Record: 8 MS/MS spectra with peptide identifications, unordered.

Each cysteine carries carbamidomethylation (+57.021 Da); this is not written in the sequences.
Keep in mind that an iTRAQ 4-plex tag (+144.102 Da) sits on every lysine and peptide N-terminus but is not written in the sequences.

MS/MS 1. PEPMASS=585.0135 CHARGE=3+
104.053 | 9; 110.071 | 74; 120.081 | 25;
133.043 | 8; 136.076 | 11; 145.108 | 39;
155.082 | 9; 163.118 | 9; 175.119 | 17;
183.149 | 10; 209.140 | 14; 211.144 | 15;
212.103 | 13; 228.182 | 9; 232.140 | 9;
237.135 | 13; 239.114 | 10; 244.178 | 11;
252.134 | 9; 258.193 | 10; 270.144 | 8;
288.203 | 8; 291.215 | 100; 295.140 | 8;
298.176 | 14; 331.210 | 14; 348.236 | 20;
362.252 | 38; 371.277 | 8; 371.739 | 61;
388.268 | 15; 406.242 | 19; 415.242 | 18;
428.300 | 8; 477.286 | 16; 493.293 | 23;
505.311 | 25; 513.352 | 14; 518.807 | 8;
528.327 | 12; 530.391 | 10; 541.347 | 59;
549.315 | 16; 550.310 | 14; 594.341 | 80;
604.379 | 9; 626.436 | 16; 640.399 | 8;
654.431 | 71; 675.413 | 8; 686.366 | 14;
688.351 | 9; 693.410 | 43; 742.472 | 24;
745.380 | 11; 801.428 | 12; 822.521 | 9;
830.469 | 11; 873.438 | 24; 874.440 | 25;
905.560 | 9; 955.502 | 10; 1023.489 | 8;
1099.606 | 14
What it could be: {"VSPLLPATHVTMAK": "confident, 99%"}
PTMs: only the fixed ones; Elemental formula: C74[13C]6H137N19[15N]2O20S; Monoisotopic mass: 1752.0211 Da; Share of listed intensity explained: 58%; Bond coverage: 11 of 13; Observed mass: 1752.019 Da
Peak identities:
ion	m/z
imm(M)	104.053
imm(H)	110.071
whole tag	145.108
internal-PL-CO	183.149
internal-HV-CO	209.140
internal-PL	211.144
internal-HV	237.135
internal-TH	239.114
b1	244.178
internal-PAT-H2O	252.134
internal-PAT	270.144
y1	291.215
internal-SPL	298.176
b2	331.210
y2	362.252
y3	493.293
a4	513.352
b4	541.347
y9++	550.310
y4	594.341
a5	626.436
b5	654.431
y5	693.410
b7	822.521
y6	830.469
b8-H2O	905.560
y9	1099.606

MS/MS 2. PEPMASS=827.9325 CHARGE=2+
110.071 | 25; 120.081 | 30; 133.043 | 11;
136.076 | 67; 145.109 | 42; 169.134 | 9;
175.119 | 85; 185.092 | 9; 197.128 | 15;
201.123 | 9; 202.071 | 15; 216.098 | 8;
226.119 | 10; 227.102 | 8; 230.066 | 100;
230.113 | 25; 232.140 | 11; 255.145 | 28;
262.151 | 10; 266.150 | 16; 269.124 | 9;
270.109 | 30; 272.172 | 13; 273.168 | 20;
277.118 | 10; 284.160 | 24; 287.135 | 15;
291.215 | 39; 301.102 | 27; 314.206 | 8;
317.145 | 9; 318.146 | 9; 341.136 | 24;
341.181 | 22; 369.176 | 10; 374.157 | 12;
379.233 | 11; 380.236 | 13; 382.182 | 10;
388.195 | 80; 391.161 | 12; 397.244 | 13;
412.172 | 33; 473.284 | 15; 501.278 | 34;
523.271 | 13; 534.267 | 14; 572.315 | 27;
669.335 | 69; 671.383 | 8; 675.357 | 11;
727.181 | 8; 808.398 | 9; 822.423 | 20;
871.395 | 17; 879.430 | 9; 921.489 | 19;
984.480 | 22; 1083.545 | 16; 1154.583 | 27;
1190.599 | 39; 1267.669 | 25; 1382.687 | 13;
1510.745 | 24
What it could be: {"QDIAVISDSYFPR": "confident, 99%"}
PTMs: only the fixed ones; Elemental formula: C72[13C]3H115N18[15N]O23; Monoisotopic mass: 1653.8484 Da; Share of listed intensity explained: 45%; Bond coverage: 9 of 12; Observed mass: 1653.850 Da
Peak identities:
ion	m/z
imm(F)	120.081
imm(Y)	136.076
whole tag	145.109
y1	175.119
internal-IS	201.123
y2-NH3	255.145
y2	272.172
b1	273.168
b2	388.195
a3	473.284
b3	501.278
b4	572.315
y5	669.335
b5	671.383
y7	871.395
y8	984.480
y9	1083.545
y10	1154.583
y11	1267.669
y12	1382.687

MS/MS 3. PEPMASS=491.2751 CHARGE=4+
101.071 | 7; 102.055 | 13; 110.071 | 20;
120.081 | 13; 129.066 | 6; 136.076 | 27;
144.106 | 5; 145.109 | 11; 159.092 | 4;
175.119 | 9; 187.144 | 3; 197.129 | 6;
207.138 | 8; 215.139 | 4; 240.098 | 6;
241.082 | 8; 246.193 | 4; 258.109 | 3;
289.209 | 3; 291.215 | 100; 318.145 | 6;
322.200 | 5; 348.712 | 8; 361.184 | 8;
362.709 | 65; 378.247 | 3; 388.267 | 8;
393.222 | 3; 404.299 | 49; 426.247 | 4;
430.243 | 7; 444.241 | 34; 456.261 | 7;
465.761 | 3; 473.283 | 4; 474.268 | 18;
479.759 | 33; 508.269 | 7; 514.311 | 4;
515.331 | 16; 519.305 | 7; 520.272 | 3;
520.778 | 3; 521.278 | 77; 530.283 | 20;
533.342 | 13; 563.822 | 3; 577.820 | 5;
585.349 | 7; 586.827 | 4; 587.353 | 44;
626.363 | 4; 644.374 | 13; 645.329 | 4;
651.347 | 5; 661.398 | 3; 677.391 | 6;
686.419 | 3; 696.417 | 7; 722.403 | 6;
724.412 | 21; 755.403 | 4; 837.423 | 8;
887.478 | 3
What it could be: {"SEILHYATLEQEIK": "confident, 99%"}
PTMs: only the fixed ones; Elemental formula: C83[13C]6H144N20[15N]2O27; Monoisotopic mass: 1961.0713 Da; Share of listed intensity explained: 79%; Bond coverage: 12 of 13; Observed mass: 1961.071 Da
Peak identities:
ion	m/z
imm(Q)	101.071
imm(E)	102.055
imm(H)	110.071
imm(Y)	136.076
whole tag	145.109
internal-TL-CO	187.144
internal-TL-H2O	197.129
internal-TL	215.139
internal-EQ-H2O	240.098
internal-EQ	258.109
y1	291.215
y4-H2O++	322.200
b2	361.184
b5++	362.709
y2	404.299
b6++	444.241
b3-H2O	456.261
b3	474.268
b7++	479.759
y3-H2O	515.331
b8-H2O++	521.278
b8++	530.283
y3	533.342
b9-H2O++	577.820
b9++	586.827
b4	587.353
y4-NH3	644.374
b10++	651.347
y4	661.398
a5	696.417
b5	724.412
b6	887.478

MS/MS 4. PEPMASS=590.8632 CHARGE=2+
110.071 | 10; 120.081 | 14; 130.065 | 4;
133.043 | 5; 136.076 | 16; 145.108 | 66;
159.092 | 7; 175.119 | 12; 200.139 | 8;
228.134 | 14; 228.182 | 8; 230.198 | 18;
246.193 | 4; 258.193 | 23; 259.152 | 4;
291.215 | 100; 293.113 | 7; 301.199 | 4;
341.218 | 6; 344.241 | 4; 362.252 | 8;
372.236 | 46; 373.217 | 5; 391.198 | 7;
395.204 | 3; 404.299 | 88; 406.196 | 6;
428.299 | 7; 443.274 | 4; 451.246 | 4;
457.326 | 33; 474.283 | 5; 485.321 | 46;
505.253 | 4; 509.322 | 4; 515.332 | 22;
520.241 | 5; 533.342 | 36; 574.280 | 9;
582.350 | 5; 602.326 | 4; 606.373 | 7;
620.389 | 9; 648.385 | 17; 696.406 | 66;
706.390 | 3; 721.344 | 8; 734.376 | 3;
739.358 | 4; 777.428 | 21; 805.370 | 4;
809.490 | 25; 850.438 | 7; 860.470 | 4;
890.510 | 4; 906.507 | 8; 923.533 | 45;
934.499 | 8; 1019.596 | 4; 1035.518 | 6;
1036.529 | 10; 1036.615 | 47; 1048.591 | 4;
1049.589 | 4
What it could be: {"LNLYELK": "confident, 99%"}
PTMs: only the fixed ones; Elemental formula: C50[13C]6H93N11[15N]2O14; Monoisotopic mass: 1179.7107 Da; Share of listed intensity explained: 75%; Bond coverage: 6 of 6; Observed mass: 1179.712 Da
Peak identities:
ion	m/z
imm(Y)	136.076
whole tag	145.108
internal-NL-CO	200.139
internal-NL	228.134
a1	230.198
b1	258.193
y1	291.215
internal-YE	293.113
a2	344.241
b2	372.236
internal-NLY	391.198
y2	404.299
internal-LYE	406.196
a3	457.326
b3	485.321
y3-H2O	515.332
internal-NLYE	520.241
y3	533.342
prec-NH3++	582.350
a4	620.389
b4	648.385
y4	696.406
b5	777.428
y5	809.490
b6	890.510
y6-NH3	906.507
y6	923.533

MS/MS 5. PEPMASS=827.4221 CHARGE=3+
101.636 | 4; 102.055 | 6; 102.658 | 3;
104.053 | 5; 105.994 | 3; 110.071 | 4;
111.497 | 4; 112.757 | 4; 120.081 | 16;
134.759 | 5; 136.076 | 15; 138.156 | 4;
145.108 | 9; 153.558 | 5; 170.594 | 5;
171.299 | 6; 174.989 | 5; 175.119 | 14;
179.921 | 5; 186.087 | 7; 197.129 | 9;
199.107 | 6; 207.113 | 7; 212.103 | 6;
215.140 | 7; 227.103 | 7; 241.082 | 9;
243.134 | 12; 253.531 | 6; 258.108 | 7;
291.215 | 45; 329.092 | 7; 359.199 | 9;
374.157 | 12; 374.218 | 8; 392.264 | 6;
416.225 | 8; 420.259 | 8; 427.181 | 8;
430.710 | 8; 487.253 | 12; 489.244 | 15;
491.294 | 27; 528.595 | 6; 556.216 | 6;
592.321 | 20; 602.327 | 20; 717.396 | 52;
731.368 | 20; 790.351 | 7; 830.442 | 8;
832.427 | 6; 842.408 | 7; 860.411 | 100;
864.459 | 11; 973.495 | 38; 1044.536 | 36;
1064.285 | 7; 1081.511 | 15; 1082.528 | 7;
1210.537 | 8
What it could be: {"SQELEELALLEGCFPEAEK": "confident, 99%"}
PTMs: only the fixed ones; Elemental formula: C103[13C]6H174N24[15N]2O37S; Monoisotopic mass: 2479.2396 Da; Share of listed intensity explained: 64%; Bond coverage: 12 of 18; Observed mass: 2479.244 Da
Peak identities:
ion	m/z
imm(E)	102.055
imm(F)	120.081
whole tag	145.108
internal-PE-CO	199.107
internal-EL-CO	215.140
internal-PE	227.103
internal-EL	243.134
internal-QE	258.108
y1	291.215
y5++	359.199
y2	420.259
internal-PEAE	427.181
b3	489.244
y3	491.294
b4	602.327
y5	717.396
b5	731.368
b6-H2O	842.408
b6	860.411
y6	864.459
b7	973.495
b8	1044.536
y8	1081.511

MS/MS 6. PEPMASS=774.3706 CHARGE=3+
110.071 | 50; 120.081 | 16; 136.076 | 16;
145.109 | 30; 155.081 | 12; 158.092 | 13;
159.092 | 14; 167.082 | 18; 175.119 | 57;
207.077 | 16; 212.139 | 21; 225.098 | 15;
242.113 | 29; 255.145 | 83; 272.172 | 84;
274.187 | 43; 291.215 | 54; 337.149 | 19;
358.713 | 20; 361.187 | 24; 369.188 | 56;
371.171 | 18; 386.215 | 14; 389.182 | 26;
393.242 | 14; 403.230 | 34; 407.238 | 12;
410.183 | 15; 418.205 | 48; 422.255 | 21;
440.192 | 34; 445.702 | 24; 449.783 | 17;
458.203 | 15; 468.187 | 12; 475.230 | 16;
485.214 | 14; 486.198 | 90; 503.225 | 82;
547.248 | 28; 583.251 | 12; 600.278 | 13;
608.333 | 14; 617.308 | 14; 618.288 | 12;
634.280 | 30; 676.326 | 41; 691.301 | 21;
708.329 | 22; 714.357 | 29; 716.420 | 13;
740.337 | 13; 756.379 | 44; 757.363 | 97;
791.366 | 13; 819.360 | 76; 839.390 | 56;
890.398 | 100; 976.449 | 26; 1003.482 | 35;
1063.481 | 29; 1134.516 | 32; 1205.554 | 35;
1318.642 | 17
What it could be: {"SADESGQALLAASHYASDEVR": "fairly confident, 90%"}
PTMs: only the fixed ones; Elemental formula: C94[13C]3H153N28[15N]O37; Monoisotopic mass: 2320.1053 Da; Share of listed intensity explained: 41%; Bond coverage: 16 of 20; Observed mass: 2320.090 Da
Peak identities:
ion	m/z
imm(H)	110.071
imm(Y)	136.076
whole tag	145.109
y1-NH3	158.092
y1	175.119
y2	274.187
y3	403.230
b3	418.205
b4	547.248
b5	634.280
y6	676.326
b6	691.301
a7	791.366
b7	819.360
y7	839.390
b8	890.398
y8	976.449
b9	1003.482
y9	1063.481
y10	1134.516
y11	1205.554
y12	1318.642

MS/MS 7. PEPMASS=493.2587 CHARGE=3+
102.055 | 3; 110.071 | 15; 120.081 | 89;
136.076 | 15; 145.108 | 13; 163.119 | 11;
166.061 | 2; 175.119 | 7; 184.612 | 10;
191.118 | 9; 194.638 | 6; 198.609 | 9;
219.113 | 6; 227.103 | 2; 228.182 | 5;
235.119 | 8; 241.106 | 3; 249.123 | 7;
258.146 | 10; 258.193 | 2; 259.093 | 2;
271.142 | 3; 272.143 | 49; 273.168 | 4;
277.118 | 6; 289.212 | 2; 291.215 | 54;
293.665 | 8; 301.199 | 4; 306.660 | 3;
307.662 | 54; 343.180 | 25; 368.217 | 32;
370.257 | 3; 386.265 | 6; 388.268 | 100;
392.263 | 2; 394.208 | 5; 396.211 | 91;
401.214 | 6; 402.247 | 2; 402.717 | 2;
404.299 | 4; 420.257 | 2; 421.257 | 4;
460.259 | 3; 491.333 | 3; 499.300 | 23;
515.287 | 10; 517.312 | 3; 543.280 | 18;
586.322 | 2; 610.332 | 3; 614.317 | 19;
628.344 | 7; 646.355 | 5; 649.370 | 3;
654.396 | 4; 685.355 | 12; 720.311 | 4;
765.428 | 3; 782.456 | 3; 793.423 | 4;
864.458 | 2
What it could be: {"GGHFAAFEEPK": "confident, 99%"}
PTMs: only the fixed ones; Elemental formula: C63[13C]6H100N16[15N]2O18; Monoisotopic mass: 1476.7605 Da; Share of listed intensity explained: 81%; Bond coverage: 8 of 10; Observed mass: 1476.754 Da
Peak identities:
ion	m/z
imm(E)	102.055
imm(H)	110.071
imm(F)	120.081
whole tag	145.108
internal-FA-CO	191.118
y2++	194.638
b3++	198.609
internal-FA	219.113
internal-EP	227.103
internal-FE-CO	249.123
internal-EE	259.093
b4++	272.143
internal-FE	277.118
y1	291.215
b5++	307.662
b6++	343.180
a3	368.217
y2-H2O	370.257
y2	388.268
b3	396.211
y3-H2O	499.300
a4	515.287
y3	517.312
b4	543.280
a5	586.322
b5	614.317
y4-H2O	628.344
y4	646.355
b6	685.355
y5	793.423
y6	864.458

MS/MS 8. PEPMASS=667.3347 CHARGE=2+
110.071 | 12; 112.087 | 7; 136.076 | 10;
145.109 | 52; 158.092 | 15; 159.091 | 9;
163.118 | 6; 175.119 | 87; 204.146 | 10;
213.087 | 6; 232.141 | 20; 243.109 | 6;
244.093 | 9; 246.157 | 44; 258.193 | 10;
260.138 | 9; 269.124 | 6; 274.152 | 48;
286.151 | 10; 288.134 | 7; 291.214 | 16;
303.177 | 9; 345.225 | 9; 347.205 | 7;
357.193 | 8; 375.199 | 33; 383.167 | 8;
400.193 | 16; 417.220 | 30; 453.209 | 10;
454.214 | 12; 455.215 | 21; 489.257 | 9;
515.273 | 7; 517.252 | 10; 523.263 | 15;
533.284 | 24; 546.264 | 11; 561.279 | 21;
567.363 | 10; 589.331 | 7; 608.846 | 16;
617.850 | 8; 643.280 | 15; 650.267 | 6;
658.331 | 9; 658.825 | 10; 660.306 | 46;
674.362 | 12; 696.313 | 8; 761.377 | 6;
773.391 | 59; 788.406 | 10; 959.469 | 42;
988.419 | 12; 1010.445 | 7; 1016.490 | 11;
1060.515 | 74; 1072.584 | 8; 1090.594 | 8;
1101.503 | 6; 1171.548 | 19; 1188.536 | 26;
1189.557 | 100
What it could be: {"ETWLNENQR": "confident, 99%"}
PTMs: only the fixed ones; Elemental formula: C54[13C]3H88N17[15N]O19; Monoisotopic mass: 1332.6544 Da; Share of listed intensity explained: 62%; Bond coverage: 8 of 8; Observed mass: 1332.655 Da
Peak identities:
ion	m/z
imm(R-NH3)	112.087
whole tag	145.109
y1-NH3	158.092
imm(W)	159.091
y1	175.119
internal-NQ	243.109
internal-NE	244.093
a1	246.157
internal-TW-CO	260.138
b1	274.152
y2-NH3	286.151
internal-TW	288.134
y2	303.177
a2	347.205
b2-H2O	357.193
b2	375.199
y3-NH3	400.193
y3	417.220
a3	533.284
y4	546.264
b3	561.279
y5-NH3	643.280
prec-H2O++	658.331
prec-NH3++	658.825
y5	660.306
b4	674.362
y6	773.391
b5	788.406
y7	959.469
y8	1060.515

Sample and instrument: Sample: Mus musculus. The sample: material: sperm; itraq mix: Cmtm4 knockout and wild type. Protease: trypsin. The experiment used Q Exactive as its mass spectrometer.